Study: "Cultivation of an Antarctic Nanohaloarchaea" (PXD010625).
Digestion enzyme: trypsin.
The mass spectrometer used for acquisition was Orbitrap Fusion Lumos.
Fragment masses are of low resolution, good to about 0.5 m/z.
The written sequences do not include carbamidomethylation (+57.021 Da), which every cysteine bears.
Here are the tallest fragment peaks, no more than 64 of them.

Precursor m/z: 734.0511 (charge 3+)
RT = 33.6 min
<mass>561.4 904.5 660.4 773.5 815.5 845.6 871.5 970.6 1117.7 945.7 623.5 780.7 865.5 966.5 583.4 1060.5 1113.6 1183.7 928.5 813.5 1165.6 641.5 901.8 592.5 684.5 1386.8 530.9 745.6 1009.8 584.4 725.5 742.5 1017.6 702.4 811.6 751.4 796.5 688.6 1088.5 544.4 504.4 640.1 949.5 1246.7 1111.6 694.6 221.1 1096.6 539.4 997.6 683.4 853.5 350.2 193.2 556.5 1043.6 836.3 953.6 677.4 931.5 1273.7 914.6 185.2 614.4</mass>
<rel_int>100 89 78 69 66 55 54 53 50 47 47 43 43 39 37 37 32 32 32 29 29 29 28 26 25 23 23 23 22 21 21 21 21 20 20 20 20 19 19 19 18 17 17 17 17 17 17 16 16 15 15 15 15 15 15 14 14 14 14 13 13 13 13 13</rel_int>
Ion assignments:
| m/z | ion |
|---|---|
| 561.4 | y6 |
| 904.5 | y9 |
| 660.4 | y7 |
| 773.5 | y8 |
| 583.4 | b12-H2O²⁺ |
| 1183.7 | b12 |
| 813.5 | y16-H2O²⁺ |
| 1165.6 | b12-H2O |
| 592.5 | b12²⁺ |
| 1386.8 | y14 |
| 1017.6 | y10 |
| 811.6 | b16-H2O²⁺ |
| 796.5 | b8-H2O |
| 504.4 | y5 |
| 640.1 | b13-H2O²⁺ |
| 539.4 | b6-H2O |
| 193.2 | b4²⁺ |
| 185.2 | a2 |
Rank 1: LVTATAQEPGNTLMLVGNGTGR
Probability correct: 0.90
Elemental formula: C92H158N28O32S
Monoisotopic mass: 2199.1318 Da
Precursor error: -0.1 ppm
Matched intensity: 35%
Cleavages seen: 8 of 21
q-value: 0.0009